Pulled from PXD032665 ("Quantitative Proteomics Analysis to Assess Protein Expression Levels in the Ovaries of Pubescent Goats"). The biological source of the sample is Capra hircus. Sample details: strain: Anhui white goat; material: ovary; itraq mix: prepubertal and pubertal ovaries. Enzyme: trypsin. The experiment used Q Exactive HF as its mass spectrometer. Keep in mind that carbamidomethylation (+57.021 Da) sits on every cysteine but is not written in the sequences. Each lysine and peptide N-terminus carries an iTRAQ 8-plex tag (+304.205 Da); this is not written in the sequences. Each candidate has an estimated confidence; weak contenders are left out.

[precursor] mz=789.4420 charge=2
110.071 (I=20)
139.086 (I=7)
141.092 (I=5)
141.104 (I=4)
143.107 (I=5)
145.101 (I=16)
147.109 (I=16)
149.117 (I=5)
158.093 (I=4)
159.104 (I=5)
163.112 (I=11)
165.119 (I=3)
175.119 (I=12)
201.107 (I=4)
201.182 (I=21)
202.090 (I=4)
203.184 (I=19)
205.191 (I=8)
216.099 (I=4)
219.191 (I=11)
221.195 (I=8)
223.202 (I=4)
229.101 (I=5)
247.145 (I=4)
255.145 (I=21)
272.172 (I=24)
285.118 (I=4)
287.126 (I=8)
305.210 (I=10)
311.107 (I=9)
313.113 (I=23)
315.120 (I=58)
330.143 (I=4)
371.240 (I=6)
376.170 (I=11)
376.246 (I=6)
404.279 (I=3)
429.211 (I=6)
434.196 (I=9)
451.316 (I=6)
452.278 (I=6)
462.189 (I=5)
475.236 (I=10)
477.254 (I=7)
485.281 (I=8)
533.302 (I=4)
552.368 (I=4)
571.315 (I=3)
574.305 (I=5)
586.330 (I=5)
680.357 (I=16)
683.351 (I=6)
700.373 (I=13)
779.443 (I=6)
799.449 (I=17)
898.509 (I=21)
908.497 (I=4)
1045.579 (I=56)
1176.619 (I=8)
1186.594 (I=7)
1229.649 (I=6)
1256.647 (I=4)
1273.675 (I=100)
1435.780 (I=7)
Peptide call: PMFVVNTNVPR, probability 0.99
Mods: only the fixed ones; Formula: C64[13C]7H116N19[15N]O18S; Share of listed intensity explained: 31%; Cleavages seen: 10 of 10; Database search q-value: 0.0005; Source protein: Macrophage migration inhibitory factor (MIF, A0A452FQK5); Taxon: Capra hircus; Precursor neutral mass: 1576.869 Da; Order taken from the database: none
Explained peaks: 175.119 y1, 272.172 y2, 371.240 y3, 485.281 y4, 586.330 y5, 700.373 y6, 799.449 y7, 898.509 y8, 1045.579 y9, 1176.619 y10, 533.302 b2, 779.443 b4, 158.093 y1-NH3, 255.145 y2-NH3, 683.351 y6-NH3, 330.143 internal NTN, 429.211 internal VNTN, 477.254 internal MFVV